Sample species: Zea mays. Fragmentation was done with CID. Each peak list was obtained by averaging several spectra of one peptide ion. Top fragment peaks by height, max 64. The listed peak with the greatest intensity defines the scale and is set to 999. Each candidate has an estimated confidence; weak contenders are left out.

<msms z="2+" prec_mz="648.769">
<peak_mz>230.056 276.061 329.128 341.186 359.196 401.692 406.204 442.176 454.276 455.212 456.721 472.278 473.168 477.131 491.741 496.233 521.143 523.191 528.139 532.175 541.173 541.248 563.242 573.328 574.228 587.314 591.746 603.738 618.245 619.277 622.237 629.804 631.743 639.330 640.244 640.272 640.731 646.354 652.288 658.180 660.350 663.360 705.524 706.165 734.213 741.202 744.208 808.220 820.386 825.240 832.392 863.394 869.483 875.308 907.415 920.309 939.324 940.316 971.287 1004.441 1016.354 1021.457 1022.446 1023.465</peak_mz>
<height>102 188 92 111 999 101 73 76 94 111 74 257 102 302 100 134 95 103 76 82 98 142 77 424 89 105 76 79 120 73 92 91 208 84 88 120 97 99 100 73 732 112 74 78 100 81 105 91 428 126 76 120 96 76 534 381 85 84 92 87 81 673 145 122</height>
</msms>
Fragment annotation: b2 = 276.061, y3-H2O = 341.186, y3 = 359.196, y7-H2O 2+ = 401.692, y4-H2O = 454.276, y4 = 472.278, b4 = 477.131, y5 = 573.328, precursor-NH3 2+ = 640.244, y6 = 660.350, b7-NH3 = 808.220, y7 = 820.386, b7 = 825.240, y8 = 907.415, b8-H2O = 920.309, y9-NH3 = 1004.441, y9 = 1021.457, y9 iso1 = 1022.446, y9 iso2 = 1023.465
ID: DC(+57.02)NSC(+57.02)STLPSR (almost certain)
Theoretical neutral mass: 1295.5234 Da
Intensity explained: 58%
Bonds covered: 7 of 10
Residues whose order the peaks leave open: D1-C2, P9-R11